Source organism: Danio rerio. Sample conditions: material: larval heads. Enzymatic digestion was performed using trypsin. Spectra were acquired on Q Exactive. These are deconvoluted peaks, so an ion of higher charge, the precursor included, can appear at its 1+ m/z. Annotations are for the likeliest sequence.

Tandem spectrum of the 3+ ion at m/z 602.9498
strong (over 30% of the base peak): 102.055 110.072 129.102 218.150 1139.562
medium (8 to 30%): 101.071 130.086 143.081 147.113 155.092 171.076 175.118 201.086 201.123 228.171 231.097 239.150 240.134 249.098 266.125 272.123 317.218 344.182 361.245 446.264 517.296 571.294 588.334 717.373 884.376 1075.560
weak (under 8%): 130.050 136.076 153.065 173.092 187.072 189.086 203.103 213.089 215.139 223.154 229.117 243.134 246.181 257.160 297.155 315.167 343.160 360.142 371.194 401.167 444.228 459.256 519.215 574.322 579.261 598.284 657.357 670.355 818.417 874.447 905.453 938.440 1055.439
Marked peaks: 101.07 -> a_1; 102.06 -> imm. E; 201.12 -> y_2-NH3; 218.15 -> y_2; 239.15 -> b_2-H2O; 240.13 -> b_2-NH3; 257.16 -> b_2; 272.12 -> int EAA; 317.22 -> y_3; 360.14 -> int TEE; 371.19 -> int AAEV; 401.17 -> int EAAE; 444.23 -> y_9-H2O++; 446.26 -> y_4; 517.30 -> y_5; 588.33 -> y_6; 598.28 -> b_5-H2O; 717.37 -> y_7; 818.42 -> y_8; 884.38 -> b_8-H2O; 905.45 -> y_9
Candidate peptides:
1. QKTEENGDSTEAAEVKA	99%
Monoisotopic mass: 1805.8279 Da
Backbone bonds with an ion: 9 of 16
Protein's organism: Danio rerio
Residues the ladder does not order: Q1-K2, T3-D8, K16-A17